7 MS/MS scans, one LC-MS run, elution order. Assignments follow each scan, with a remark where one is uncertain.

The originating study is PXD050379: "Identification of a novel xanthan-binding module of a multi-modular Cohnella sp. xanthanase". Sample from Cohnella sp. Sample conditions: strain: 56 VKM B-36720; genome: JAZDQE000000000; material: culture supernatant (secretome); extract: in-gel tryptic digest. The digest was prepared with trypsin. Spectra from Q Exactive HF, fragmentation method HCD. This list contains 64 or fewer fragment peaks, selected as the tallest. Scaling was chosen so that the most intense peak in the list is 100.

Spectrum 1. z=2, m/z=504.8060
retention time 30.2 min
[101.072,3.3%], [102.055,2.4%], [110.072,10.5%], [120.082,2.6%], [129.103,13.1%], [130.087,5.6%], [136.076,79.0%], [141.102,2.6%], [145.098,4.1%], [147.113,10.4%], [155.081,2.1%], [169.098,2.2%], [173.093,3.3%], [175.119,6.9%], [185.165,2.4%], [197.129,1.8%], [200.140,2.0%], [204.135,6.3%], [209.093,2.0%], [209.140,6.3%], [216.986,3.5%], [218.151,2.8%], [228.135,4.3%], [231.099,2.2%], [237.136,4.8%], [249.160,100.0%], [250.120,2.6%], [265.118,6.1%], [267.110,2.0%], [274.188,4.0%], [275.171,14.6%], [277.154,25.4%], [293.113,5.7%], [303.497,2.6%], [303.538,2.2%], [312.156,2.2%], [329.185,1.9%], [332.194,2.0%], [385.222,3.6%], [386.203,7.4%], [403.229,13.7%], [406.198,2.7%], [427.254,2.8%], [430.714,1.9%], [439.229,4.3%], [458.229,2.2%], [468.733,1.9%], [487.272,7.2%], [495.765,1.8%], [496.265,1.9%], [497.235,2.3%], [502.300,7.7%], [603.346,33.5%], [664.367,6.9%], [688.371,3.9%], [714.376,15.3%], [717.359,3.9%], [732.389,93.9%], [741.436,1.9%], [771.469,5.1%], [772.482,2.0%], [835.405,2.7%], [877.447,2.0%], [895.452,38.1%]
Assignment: HVGAVLVQGK via the M+1 peak (confidence 0.35)
Fragment assignments: 147.113 is y1, 204.135 is y2, 332.194 is y3, 771.469 is y8, 237.136 is b2, 129.103 is y1-H2O, 130.087 is y1-NH3, 209.140 is a2, 101.072 is imm. Q, 110.072 is imm. H

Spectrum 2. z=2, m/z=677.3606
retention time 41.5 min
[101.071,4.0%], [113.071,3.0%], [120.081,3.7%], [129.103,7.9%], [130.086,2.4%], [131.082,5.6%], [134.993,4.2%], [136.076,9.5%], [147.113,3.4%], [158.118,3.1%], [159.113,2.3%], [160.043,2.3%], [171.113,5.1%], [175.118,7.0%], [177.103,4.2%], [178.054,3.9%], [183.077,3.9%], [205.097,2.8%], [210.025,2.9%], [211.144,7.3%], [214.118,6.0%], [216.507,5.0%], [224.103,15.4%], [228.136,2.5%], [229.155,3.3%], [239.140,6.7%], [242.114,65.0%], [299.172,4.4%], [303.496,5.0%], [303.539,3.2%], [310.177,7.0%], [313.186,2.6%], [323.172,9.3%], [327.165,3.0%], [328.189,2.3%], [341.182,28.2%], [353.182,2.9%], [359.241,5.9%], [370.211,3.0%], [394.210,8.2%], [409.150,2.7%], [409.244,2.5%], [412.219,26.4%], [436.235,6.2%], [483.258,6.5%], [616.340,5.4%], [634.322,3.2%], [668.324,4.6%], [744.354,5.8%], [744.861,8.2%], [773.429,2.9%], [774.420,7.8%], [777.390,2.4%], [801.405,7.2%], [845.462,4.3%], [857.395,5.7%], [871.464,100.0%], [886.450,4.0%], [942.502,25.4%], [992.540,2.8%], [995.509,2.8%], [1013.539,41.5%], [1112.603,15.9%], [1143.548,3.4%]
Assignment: (+42.01)-AQVAAPSAAADIAR (confidence 0.75)
Fragment assignments: 175.118 is y1, 359.241 is y3, 616.340 is y6, 871.464 is y9, 436.235 is y9++, 942.502 is y10, 1013.539 is y11, 1112.603 is y12, 242.114 is b2, 341.182 is b3, 412.219 is b4, 483.258 is b5, 224.103 is b2-H2O, 323.172 is b3-H2O, 394.210 is b4-H2O, 214.118 is a2, 313.186 is a3, 171.113 is VA internal, 228.136 is QV internal, 299.172 is QVA internal, 327.165 is AAPS internal, 370.211 is QVAA internal, 101.071 is imm. Q

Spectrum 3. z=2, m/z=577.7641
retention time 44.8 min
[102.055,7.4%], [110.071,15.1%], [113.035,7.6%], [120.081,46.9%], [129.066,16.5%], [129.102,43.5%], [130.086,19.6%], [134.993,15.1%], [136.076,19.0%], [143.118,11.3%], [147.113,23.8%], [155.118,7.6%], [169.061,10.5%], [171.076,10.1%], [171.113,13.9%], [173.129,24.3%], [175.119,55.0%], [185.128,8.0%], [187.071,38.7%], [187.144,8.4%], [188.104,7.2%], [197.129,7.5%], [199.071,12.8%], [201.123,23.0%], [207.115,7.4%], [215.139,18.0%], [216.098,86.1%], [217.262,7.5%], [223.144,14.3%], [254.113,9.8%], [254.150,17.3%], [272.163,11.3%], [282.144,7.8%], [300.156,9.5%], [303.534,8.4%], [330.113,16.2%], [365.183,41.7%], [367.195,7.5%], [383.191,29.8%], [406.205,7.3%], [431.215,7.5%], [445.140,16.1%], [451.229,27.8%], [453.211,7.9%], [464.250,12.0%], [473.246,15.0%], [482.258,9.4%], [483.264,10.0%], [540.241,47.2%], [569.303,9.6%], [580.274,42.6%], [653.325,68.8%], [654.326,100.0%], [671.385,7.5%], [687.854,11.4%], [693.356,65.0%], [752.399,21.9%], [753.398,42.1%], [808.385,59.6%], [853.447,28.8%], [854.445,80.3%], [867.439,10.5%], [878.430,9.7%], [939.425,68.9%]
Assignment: TNMDLEFER (confidence 0.99)
Chemical formula: C48H75N13O18S
Theoretical neutral mass: 1153.5074 Da
Matched intensity: 33%
Residues whose order the peaks leave open: T1-N2, F7-E8
Fragment assignments: 175.119 is y1, 451.229 is y3, 580.274 is y4, 693.356 is y5, 808.385 is y6, 939.425 is y7, 216.098 is b2, 199.071 is b2-NH3, 330.113 is b3-NH3, 445.140 is b4-NH3, 188.104 is a2, 102.055 is imm. E, 120.081 is imm. F

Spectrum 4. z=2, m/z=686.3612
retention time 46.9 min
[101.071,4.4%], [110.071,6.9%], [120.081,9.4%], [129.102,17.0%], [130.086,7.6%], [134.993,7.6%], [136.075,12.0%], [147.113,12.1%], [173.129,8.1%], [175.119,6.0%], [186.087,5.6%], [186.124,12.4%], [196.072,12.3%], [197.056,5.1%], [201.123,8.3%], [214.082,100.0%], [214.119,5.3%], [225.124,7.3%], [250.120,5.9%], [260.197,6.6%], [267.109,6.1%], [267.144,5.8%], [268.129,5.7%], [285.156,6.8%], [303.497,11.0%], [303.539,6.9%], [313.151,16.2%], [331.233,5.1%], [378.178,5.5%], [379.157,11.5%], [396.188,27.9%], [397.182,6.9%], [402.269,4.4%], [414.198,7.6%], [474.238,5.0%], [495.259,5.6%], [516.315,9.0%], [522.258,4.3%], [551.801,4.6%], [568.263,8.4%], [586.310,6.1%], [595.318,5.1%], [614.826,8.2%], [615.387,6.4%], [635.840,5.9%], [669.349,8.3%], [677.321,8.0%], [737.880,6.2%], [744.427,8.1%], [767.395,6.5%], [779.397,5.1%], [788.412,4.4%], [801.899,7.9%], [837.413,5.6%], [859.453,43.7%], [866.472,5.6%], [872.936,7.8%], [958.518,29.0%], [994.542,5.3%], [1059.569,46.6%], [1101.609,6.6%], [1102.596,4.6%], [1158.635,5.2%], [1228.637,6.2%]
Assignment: (+42.01)-GNVTVDEVNAALK (confidence 0.80)
Fragment assignments: 147.113 is y1, 260.197 is y2, 331.233 is y3, 402.269 is y4, 516.315 is y5, 615.387 is y6, 744.427 is y7, 859.453 is y8, 958.518 is y9, 1059.569 is y10, 1158.635 is y11, 214.082 is b2, 313.151 is b3, 414.198 is b4, 129.102 is y1-H2O, 130.086 is y1-NH3, 196.072 is b2-H2O, 197.056 is b2-NH3, 396.188 is b4-H2O, 495.259 is b5-H2O, 186.087 is a2, 285.156 is a3, 173.129 is VT-CO internal, 186.124 is NV-CO internal, 201.123 is VT internal, 214.119 is NV internal

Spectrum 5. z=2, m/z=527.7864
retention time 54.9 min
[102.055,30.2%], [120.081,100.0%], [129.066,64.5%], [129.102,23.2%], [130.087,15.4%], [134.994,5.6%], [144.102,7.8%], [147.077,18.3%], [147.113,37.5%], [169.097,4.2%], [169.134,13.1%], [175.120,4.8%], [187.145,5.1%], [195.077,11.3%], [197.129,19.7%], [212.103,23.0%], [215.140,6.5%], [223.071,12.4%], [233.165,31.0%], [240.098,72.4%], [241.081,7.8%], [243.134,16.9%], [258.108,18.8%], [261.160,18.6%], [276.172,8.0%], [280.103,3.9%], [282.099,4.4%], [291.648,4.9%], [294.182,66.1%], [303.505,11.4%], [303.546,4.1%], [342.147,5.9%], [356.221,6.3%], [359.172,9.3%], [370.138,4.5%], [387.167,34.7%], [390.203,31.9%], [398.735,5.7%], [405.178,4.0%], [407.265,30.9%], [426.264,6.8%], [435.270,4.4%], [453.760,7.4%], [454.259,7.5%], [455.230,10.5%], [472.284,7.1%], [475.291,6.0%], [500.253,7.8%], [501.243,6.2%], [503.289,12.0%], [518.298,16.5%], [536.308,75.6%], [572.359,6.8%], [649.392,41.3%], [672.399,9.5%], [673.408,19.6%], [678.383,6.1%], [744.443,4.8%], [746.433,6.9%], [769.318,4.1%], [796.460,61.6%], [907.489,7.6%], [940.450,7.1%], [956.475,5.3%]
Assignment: EQFIEIFK via the M+1 peak (confidence 0.99)
Chemical formula: C51H76N10O14
Theoretical neutral mass: 1052.5542 Da
Matched intensity: 70%
Residues whose order the peaks leave open: E1-Q2
Fragment assignments: 147.113 is y1, 294.182 is y2, 407.265 is y3, 536.308 is y4, 649.392 is y5, 796.460 is y6, 398.735 is y6++, 258.108 is b2, 405.178 is b3, 129.102 is y1-H2O, 130.087 is y1-NH3, 276.172 is y2-H2O, 518.298 is y4-H2O, 907.489 is y7-NH3, 453.760 is y7-H2O++, 240.098 is b2-H2O, 241.081 is b2-NH3, 387.167 is b3-H2O, 500.253 is b4-H2O, 102.055 is a1, 215.140 is IE-CO internal, 233.165 is FI-CO internal, 243.134 is IE internal, 261.160 is FI internal, 356.221 is IEI internal, 390.203 is FIE internal, 503.289 is FIEI internal, 120.081 is imm. F, 454.259 is y7-H2O++ iso1

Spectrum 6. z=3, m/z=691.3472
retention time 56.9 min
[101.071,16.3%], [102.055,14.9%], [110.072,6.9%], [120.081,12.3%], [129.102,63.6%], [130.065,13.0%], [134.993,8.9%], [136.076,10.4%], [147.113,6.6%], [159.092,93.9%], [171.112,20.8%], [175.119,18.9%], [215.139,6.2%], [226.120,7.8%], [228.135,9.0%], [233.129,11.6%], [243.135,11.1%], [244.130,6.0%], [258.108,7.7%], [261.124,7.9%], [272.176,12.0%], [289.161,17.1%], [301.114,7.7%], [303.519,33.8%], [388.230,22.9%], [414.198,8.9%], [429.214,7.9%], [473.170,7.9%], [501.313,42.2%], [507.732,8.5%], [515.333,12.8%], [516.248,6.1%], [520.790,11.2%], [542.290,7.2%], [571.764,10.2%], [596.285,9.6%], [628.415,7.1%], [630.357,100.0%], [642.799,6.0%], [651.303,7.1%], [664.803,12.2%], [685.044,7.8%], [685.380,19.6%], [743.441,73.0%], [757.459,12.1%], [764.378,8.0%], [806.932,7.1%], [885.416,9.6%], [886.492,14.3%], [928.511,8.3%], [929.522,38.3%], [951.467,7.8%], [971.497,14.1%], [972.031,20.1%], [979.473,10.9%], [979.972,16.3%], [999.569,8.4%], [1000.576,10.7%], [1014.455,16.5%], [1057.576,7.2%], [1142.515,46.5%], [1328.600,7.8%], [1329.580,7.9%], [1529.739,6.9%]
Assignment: unidentified

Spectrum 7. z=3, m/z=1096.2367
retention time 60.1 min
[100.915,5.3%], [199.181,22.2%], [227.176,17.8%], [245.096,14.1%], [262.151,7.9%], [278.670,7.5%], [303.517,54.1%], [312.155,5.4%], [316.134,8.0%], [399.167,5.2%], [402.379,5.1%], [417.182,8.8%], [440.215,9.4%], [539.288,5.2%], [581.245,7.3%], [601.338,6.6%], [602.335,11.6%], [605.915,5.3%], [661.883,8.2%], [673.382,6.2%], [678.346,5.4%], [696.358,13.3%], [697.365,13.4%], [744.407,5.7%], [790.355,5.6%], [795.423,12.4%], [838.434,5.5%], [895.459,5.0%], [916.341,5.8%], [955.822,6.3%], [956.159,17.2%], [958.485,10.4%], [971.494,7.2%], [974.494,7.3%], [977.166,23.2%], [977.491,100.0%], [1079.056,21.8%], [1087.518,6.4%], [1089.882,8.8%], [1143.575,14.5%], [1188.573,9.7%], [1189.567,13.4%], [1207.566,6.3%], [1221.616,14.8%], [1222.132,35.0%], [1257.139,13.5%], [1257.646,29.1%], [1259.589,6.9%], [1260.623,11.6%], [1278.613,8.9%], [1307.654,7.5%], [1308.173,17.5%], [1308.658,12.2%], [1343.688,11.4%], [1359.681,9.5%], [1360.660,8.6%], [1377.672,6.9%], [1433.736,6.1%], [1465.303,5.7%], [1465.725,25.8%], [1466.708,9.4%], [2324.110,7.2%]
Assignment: IIEPM(+15.99)ATAGVEPLASMGYDAPLAVLSDRPQR via the M+2 peak (confidence 0.85)
Chemical formula: C143H234N38O46S2
Theoretical neutral mass: 3283.6581 Da
Matched intensity: 21%
Residues whose order the peaks leave open: E3-A6, G9-V10, P12-D19, A20-D27, R28-R31
Fragment assignments: 278.670 is y4++, 661.883 is y12++, 1079.056 is y20++, 1143.575 is y21++, 1221.616 is y23++, 1257.139 is y24++, 1307.654 is y25++, 227.176 is b2, 199.181 is a2, 1089.882 is prec-NH3+++, 1257.646 is y24++ iso1